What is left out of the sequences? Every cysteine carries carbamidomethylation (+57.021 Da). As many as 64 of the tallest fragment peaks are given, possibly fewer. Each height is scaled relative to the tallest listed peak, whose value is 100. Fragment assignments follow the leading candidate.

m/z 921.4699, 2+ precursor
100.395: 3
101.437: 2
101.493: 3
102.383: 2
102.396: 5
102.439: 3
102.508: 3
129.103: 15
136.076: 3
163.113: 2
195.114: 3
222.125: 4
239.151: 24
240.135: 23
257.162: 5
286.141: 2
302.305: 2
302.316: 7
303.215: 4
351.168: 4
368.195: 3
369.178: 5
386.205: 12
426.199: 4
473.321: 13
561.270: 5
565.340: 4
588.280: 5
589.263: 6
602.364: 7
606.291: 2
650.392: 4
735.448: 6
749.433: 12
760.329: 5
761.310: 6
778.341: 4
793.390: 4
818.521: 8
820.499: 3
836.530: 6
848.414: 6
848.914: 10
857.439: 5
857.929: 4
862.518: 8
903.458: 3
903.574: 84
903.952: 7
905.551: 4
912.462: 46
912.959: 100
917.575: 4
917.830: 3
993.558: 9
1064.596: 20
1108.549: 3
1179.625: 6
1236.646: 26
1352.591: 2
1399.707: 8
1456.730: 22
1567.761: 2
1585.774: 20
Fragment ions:
303.215: y2
473.321: y4
602.364: y5
749.433: y6
862.518: y7
993.558: y8
1064.596: y9
1179.625: y10
1236.646: y11
1399.707: y12
1456.730: y13
1585.774: y14
793.390: y14(2+)
857.439: y15(2+)
257.162: b2
386.205: b3
606.291: b5
778.341: b7
848.414: b15(2+)
129.103: y1-H2O
1567.761: y14-H2O
239.151: b2-H2O
240.135: b2-NH3
368.195: b3-H2O
369.178: b3-NH3
426.199: b4-NH3
588.280: b5-H2O
589.263: b5-NH3
760.329: b7-H2O
761.310: b7-NH3
1352.591: b12-NH3
912.462: precursor-H2O(2+)
912.959: precursor-NH3(2+)
136.076: Y immonium
848.914: b15(2+) 13C
Sequence: QKEGYGDAMLFEGLRK (very high)
Mods: none; Chemical formula: C81H128N22O25S; Theoretical neutral mass: 1840.9142 Da; Error: +6.0 ppm; Matched intensity: 70%; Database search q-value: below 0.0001; Source protein: Protein-arginine deiminase (PADI6, A0AAA9TGP5); Organism: Bos taurus; Observed mass: 1840.925 Da

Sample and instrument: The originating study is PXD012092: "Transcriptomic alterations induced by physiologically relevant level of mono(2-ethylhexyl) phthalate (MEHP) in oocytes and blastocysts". Material from Bos taurus was analysed. The sample: material: in vitro matured oocytes (pool of 200). The protease used was trypsin. Tandem mass spectra were obtained on Q Exactive.